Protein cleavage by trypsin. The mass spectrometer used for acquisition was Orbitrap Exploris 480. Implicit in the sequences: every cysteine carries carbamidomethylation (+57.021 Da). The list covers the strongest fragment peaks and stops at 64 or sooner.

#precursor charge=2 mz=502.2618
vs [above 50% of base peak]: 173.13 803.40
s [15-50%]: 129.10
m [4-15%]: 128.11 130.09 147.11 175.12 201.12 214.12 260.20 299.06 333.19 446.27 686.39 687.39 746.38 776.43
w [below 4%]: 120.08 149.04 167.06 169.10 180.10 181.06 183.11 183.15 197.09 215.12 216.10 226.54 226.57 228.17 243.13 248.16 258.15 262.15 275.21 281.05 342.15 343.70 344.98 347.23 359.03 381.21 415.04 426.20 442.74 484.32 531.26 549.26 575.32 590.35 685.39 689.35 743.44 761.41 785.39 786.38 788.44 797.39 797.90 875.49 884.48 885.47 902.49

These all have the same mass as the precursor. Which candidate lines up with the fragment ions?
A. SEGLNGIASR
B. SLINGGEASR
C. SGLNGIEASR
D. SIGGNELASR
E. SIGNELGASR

D fits best. Count the b and y ions that match: 4 for A, 5 for B, 6 for C, 10 for D and 7 for E.

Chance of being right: 0.99
Marked peaks:
  175.12 y1
  262.15 y2
  333.19 y3
  446.27 y4
  575.32 y5
  689.35 y6
  746.38 y7
  803.40 y8
  201.12 b2
  258.15 b3
  785.39 y8-H2O
  786.38 y8-NH3
  183.11 b2-H2O
  173.13 a2
  243.13 int(EL)